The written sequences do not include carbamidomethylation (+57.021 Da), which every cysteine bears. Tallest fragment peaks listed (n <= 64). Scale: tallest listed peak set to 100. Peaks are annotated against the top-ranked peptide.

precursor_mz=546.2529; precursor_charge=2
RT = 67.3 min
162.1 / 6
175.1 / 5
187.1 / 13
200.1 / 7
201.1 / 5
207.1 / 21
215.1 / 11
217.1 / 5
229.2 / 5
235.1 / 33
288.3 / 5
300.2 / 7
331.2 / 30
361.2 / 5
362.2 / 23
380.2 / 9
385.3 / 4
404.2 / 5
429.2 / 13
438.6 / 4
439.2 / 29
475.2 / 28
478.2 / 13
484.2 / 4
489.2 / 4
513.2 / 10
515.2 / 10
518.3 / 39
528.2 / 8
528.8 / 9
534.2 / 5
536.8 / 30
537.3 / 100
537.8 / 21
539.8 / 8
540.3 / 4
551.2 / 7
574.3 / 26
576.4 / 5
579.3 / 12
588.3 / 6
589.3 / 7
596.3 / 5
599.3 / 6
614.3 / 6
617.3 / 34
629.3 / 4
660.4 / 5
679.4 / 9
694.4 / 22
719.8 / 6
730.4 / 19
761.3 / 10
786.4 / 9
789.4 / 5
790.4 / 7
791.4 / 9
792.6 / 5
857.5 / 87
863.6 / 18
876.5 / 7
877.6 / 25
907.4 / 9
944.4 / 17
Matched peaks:
207.1	a2
235.1	b2
331.2	y3
380.2	b3-H2O
429.2	y7++
478.2	y4
513.2	b4
537.3	parent-H2O++
579.3	y5
596.3	b5-H2O
614.3	b5
694.4	y6
761.3	b6
857.5	y7
944.4	y8
Peptide matches:
1) FSYDTFPSK, 99%
Modified residues: none | Molecular formula: C52H70N10O16 | Share of listed intensity explained: 42% | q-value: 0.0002 | Protein match: Distal membrane arm assembly complex 2-like protein (AB1Y20_011925, A0AB34IN16) | Protein positions: 19-27 | Species: Prymnesium parvum | Neutral mass: 1090.491 Da

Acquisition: The sample was prepared from Prymnesium parvum. Experimental condition: strain: 12B1; material: lyophilized cell pellet; extract: tryptic peptides (urea/SDS lysate). The digestion used trypsin. Instrument and fragmentation method: Orbitrap Fusion, CID. MS2 resolution: low (0.5 m/z tolerance).